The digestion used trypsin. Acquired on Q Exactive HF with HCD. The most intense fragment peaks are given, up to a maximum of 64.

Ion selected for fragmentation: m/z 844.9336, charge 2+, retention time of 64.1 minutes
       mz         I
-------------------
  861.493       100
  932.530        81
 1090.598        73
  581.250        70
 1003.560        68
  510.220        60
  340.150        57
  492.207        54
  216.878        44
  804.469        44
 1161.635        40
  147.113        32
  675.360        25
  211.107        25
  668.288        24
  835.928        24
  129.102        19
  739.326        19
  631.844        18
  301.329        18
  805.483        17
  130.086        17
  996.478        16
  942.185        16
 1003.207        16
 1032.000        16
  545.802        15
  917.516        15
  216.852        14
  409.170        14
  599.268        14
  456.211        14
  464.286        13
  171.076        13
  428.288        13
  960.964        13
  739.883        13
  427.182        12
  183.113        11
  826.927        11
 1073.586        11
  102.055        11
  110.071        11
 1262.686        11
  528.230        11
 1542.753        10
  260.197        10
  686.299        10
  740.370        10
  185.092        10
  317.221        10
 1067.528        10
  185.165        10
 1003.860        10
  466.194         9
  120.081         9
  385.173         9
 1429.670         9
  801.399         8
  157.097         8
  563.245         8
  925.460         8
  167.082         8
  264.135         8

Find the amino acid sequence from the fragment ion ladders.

Charge 2+ and m/z 844.9336 put the neutral mass of the precursor at 1687.853 Da.

Start at 19.018 (water plus a proton) and follow the y series from the C-terminus:
y1 147.113: +128.095 = K
y2 260.197: +113.084 = L/I
y3 317.221: +57.024 = G
y4 464.286: +147.065 = F
y? 804.469: +340.183 = a gap of unknown composition
y? 861.493: +57.024 = G
y? 932.530: +71.037 = A
y? 1003.560: +71.030 = A
y? 1090.598: +87.038 = S
y? 1161.635: +71.037 = A
y? 1262.686: +101.051 = T
From the last y ion to the intact peptide (MH+): 426.17 = a gap of unknown composition

b ladder as read from the N-terminus, with a proton (1.007) as the base:
b? 211.107: +210.100 = a gap of unknown composition
b? 340.150: +129.043 = E
b? 427.182: +87.032 = S
b? 528.230: +101.048 = T
b? 599.268: +71.038 = A
b? 686.299: +87.031 = S
b? 1429.670: +743.371 = a gap of unknown composition
b? 1542.753: +113.083 = L/I
Whole peptide (MH+, less water) minus the last b ion: 128.10 = K

Putting the steps together: <gap 210.100>ESTASAAG<gap 340.183>FGLK. This is not a full sequence. Leu and Ile weigh the same, so both are written L.

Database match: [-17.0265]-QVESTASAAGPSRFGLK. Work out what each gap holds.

[-17.0265]-QV weighs 210.100, for the gap of 210.100.
PSR weighs 340.186, for the gap of 340.183.
Total: 1687.853 Da calculated, 1687.853 Da from the precursor.

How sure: 0.99
What each peak is: y1 +K 147.113 | y2 +L 260.197 | y3 +G 317.221 | y4 +F 464.286 | y7 +PSR 804.469 | y8 +G 861.493 | y9 +A 932.530 | y10 +A 1003.560 | y11 +S 1090.598 | y11 2+ 545.802 | y12 +A 1161.635 | y13 +T 1262.686 | y13 2+ 631.844 | y14 2+ +S 675.360 | y15 2+ +E 739.883 | b2 +[-17.0265]-QV 211.107 | b3 +E 340.150 | b4 +S 427.182 | b5 +T 528.230 | b6 +A 599.268 | b7 +S 686.299 | b15 1429.670 | b16 +L 1542.753 | y1-H2O 129.102 | y1-NH3 130.086 | b4-H2O 409.170 | b5-H2O 510.220 | b6-H2O 581.250 | b7-H2O 668.288 | b8-H2O 739.326 | a2 183.113 | precursor-H2O 2+ 835.928 | int PS-CO 157.097 | int PS-H2O 167.082 | int PS 185.092 | imm E 102.055 | imm F 120.081